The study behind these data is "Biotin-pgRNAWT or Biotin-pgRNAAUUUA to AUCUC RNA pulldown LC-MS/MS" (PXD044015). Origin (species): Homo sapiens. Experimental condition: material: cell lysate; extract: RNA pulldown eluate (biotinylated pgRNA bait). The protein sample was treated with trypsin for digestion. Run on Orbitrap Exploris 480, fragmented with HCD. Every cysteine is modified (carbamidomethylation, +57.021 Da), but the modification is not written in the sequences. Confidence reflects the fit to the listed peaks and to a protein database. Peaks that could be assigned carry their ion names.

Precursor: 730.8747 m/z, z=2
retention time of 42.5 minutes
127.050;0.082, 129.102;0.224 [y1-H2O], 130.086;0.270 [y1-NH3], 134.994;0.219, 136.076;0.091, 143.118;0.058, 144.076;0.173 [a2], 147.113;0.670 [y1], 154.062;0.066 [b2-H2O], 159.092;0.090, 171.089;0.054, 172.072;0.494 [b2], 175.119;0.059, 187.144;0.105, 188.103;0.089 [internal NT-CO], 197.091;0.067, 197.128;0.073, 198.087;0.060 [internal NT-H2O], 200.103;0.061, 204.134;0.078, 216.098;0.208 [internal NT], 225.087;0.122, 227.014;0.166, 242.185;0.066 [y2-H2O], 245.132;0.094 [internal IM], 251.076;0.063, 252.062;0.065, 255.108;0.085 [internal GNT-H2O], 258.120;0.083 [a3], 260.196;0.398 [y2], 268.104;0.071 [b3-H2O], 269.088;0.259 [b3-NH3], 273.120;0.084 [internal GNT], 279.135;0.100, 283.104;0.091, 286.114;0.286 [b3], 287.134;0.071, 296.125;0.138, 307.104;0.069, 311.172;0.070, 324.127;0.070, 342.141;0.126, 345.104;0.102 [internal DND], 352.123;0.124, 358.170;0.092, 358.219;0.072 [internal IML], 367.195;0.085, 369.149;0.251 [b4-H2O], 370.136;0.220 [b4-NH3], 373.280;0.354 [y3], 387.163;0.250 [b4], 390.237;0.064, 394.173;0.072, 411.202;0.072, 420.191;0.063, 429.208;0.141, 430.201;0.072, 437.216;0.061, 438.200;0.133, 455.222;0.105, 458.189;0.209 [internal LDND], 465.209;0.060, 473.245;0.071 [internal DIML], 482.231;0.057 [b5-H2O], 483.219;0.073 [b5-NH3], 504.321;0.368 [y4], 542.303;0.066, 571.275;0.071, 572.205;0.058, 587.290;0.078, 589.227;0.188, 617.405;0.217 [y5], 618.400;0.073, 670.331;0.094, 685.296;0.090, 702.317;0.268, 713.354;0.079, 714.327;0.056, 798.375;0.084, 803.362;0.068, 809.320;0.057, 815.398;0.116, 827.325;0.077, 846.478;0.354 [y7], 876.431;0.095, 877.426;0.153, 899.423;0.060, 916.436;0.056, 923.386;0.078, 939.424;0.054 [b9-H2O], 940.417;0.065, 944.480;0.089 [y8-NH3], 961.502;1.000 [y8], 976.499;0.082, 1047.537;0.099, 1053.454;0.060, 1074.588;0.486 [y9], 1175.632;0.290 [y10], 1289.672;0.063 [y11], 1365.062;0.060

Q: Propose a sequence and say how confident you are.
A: NGNTLDNDIMLIK - confident, 99%

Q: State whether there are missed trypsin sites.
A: Missed sites: 0.

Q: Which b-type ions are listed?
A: b2, b3 and b4.

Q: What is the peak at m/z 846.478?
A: The annotation at m/z 846.478 is y7, which stands for the last 7 residues (NDIMLIK), charge 1+.

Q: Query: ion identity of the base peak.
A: Assignment for m/z 961.502: y8, i.e. the last 8 residues (DNDIMLIK), charge 1+.